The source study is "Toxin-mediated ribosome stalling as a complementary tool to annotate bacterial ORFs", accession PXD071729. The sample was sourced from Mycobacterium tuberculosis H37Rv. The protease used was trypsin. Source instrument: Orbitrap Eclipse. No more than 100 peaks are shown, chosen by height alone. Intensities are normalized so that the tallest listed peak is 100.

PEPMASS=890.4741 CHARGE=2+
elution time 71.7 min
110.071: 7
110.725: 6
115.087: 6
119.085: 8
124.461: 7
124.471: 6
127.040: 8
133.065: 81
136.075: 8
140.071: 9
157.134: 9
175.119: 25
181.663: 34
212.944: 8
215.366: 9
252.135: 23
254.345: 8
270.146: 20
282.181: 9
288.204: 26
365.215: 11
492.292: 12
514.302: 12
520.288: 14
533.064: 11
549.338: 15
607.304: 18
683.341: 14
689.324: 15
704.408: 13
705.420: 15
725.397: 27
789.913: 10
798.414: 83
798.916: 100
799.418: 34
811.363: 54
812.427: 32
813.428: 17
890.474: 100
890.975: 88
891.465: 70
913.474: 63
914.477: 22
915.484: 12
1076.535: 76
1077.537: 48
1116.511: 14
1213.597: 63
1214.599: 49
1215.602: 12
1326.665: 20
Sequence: ALPATLHYTSPNPELR
Confidence in the match: 0.99
Chemical formula: C80H126N22O24; Calculated monoisotopic mass: 1778.9315 Da; Matched intensity: 70%; Backbone bonds with an ion: 10 of 15; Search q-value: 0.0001; From protein: Phenolphthiocerol/phthiocerol polyketide synthase subunit E (ppsE, P9WQE1); Residues: 382-397; Taxon: Mycobacterium tuberculosis; Residues whose order the peaks leave open: A1-L2, A4-L6, P11-N12, P13-E14
Annotated peaks: imm(H) (110.07), imm(Y) (136.08), a2 (157.13), y1 (175.12), int(PAT-H2O) (252.14), int(PAT) (270.15), b3 (282.18), y2 (288.20), y4 (514.30), int(PATLH) (520.29), b6-H2O (549.34), y10 2+ (607.30), b7 (704.41), y6 (725.40), y14 2+ (798.41), y14 2+ 13C (798.92), y14 2+ 13C2 (799.42), y7 (812.43), y7 13C (813.43), parent 2+ (890.47), parent 2+ 13C (890.98), y8 (913.47), y8 13C (914.48), y8 13C2 (915.48), y9 (1076.54), y9 13C (1077.54), y10 (1213.60), y10 13C (1214.60), y10 13C2 (1215.60)